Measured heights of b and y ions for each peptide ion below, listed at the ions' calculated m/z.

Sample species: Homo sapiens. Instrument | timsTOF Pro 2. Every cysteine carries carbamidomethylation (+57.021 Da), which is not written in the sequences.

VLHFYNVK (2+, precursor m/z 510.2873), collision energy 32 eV
350.219 (6044) b3; 360.224 (5112) y3; 523.287 (3845) y4; 660.350 (1044) b5; 670.356 (9999) y5; 774.393 (4943) b6;
807.415 (9887) y6; 873.462 (3735) b7; 920.499 (4943) y7

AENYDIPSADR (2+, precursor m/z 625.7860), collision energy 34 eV
315.130 (3532) b3; 448.215 (4357) y4; 478.193 (3164) b4; 545.268 (9999) y5; 593.220 (2751) b5; 658.352 (7245) y6;
706.304 (3806) b6; 773.379 (3623) y7; 890.389 (413) b8; 936.442 (3073) y8; 1050.485 (3257) y9

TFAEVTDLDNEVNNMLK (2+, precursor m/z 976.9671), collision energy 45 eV
320.160 (4316) b3; 391.237 (6503) y3; 449.203 (9999) b4; 505.280 (1968) y4; 548.271 (4699) b5; 619.323 (6230) y5;
649.319 (3115) b6; 718.392 (4646) y6; 764.346 (4043) b7; 847.434 (2405) y7; 877.430 (2240) b8; 961.477 (2514) y8;
992.457 (1529) b9; 1076.504 (3115) y9; 1189.588 (2568) y10; 1304.615 (2131) y11; 1334.611 (2842) b12; 1405.663 (5356) y12;
1504.731 (3169) y13; 1633.774 (492) y14

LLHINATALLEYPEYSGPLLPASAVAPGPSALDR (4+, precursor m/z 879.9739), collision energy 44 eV
474.267 (6772) y4; 474.287 (745) b9²⁺; 561.299 (3415) y5; 654.849 (8383) y14²⁺; 658.352 (7016) y6; 662.398 (6957) b6;
715.373 (3291) y7; 812.426 (8324) y8; 834.483 (3789) b8; 883.463 (4038) y9; 947.567 (1863) b9; 982.532 (9999) y10;
1053.569 (5839) y11; 1060.651 (2422) b10; 1083.066 (4721) y22²⁺; 1164.597 (6088) y23²⁺; 1189.694 (559) b11; 1211.638 (2856) y13;
1308.691 (3664) y14; 1352.757 (1987) b12

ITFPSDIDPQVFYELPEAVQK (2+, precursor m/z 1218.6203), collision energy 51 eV
661.319 (1428) b6; 671.372 (9999) y6; 774.403 (8051) b7; 784.456 (6752) y7; 889.430 (5971) b8; 1223.631 (9218) y10